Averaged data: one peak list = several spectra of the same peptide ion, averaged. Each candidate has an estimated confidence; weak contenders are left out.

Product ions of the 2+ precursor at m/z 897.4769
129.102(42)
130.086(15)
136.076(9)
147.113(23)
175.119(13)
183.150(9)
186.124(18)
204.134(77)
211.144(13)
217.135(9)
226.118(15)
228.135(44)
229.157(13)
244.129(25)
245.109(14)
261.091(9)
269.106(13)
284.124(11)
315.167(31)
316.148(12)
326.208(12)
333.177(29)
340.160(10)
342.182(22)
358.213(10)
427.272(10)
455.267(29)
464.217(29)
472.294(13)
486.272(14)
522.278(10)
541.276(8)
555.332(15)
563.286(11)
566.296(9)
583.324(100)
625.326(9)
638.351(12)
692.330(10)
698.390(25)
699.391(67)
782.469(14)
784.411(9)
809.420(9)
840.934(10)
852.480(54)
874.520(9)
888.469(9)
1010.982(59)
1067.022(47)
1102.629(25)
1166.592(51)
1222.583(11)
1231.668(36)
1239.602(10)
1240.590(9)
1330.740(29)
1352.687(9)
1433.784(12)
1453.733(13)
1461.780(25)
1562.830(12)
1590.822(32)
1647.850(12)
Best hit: INLTLYRLDEVMEGK
P(correct): 0.99
Mods: none
Chemical formula: C79H132N20O25S
Calculated mass: 1792.9393 Da
Share of listed intensity explained: 45%
Bond coverage: 12 of 14
Protein: Peptide chain release factor RF1 (prfA, P0A7I0)
Protein positions: 322-336
Peaks accounted for: y1 = 147.113 | y2 = 204.134 | y3 = 333.177 | y4 = 464.217 | y5 = 563.286 | y6 = 692.330 | y10 = 1239.602 | y11 = 1352.687 | y12 = 1453.733 | y14 2+ = 840.934 | b2 = 228.135 | b7 = 874.520 | b9 = 1102.629 | b10 = 1231.668 | b11 = 1330.740 | b12 = 1461.780 | b13 = 1590.822 | b14 = 1647.850 | y1-H2O = 129.102 | y1-NH3 = 130.086 | y2-H2O = 186.124 | y3-H2O = 315.167 | y3-NH3 = 316.148 | y10-NH3 = 1222.583 | a12 = 1433.784 | a13 = 1562.830 | p-H2O 2+ = 888.469 | Y immonium = 136.076 | y10 13C = 1240.590

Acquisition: Derived from Escherichia coli. Frag. method: HCD.